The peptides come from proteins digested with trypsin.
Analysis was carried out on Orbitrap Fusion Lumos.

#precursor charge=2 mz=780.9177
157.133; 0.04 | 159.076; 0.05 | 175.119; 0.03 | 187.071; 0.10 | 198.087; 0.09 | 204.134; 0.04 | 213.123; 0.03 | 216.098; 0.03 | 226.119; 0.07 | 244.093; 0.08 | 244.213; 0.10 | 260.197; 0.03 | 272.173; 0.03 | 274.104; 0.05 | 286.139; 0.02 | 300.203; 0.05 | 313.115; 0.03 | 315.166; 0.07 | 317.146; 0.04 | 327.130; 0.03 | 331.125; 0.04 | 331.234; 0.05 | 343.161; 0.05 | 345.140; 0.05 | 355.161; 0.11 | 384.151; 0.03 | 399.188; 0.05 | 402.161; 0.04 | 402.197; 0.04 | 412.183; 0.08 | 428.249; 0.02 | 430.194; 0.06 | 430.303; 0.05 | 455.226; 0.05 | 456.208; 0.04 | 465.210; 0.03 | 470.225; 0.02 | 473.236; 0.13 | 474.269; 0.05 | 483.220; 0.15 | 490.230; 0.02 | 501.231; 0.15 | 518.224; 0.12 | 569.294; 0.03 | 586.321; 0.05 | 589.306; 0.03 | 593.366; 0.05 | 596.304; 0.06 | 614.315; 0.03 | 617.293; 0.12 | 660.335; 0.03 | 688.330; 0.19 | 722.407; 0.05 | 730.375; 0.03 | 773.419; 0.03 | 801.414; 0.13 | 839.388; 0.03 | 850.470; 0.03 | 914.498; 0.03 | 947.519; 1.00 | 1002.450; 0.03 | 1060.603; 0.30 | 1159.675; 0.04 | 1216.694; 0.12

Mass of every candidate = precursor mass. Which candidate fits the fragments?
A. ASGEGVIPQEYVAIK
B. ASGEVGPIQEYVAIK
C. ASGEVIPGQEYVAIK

Choice A (ASGEGVIPQEYVAIK). b and y ions matched: 17 for A, 12 for B and 10 for C.

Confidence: very high, 99%
Fragment assignments: 260.197 y2, 331.234 y3, 430.303 y4, 593.366 y5, 722.407 y6, 850.470 y7, 947.519 y8, 474.269 y8^2, 1060.603 y9, 1159.675 y10, 1216.694 y11, 159.076 b2, 216.098 b3, 345.140 b4, 402.161 b5, 501.231 b6, 614.315 b7, 198.087 b3-18, 327.130 b4-18, 384.151 b5-18, 483.220 b6-18, 596.304 b7-18, 317.146 a4, 473.236 a6, 586.321 a7, 187.071 int. GE, 226.119 int. PQ, 244.093 int. GEG, 274.104 int. SGE, 286.139 int. EGV, 331.125 int. SGEG, 343.161 int. GEGV, 355.161 int. PQE, 518.224 int. PQEY, 617.293 int. PQEYV, 688.330 int. PQEYVA